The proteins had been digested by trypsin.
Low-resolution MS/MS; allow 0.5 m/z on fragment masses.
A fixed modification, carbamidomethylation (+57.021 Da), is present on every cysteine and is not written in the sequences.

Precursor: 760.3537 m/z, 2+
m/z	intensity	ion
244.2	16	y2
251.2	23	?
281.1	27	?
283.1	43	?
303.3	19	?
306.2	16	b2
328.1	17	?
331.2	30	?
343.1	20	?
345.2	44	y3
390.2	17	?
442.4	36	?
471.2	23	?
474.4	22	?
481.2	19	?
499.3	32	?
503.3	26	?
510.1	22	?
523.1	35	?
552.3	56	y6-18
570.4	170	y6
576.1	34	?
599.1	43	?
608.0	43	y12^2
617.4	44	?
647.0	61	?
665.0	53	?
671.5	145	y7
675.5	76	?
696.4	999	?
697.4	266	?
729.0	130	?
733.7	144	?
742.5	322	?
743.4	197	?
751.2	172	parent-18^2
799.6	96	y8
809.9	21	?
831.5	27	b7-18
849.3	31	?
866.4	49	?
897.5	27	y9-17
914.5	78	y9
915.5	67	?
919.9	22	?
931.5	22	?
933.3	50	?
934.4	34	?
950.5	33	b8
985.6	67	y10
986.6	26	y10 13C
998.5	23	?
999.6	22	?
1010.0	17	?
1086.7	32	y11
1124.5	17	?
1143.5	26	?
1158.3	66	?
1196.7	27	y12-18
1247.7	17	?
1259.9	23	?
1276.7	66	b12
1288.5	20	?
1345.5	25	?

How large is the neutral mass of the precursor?
(m/z − 1.00728) × 2 = 1518.693 Da.

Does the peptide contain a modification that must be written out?
Yes, report oxidation to kynurenine on W1.

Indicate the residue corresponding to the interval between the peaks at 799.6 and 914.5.
Between the peaks lies a gap of 114.9, matching aspartate (D), for which the residue mass is 115.0.

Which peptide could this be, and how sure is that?
W(+3.99)DQTADQTPGATPK (90%)

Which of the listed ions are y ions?
y2, y3, y6, y7, y8, y9, y10, y11 and y12.

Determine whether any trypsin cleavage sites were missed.
Zero missed sites.

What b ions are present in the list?
b2, b8 and b12.

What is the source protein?
Splicing factor 3B subunit 1 (SF3B1, O75533), residues 200 to 213.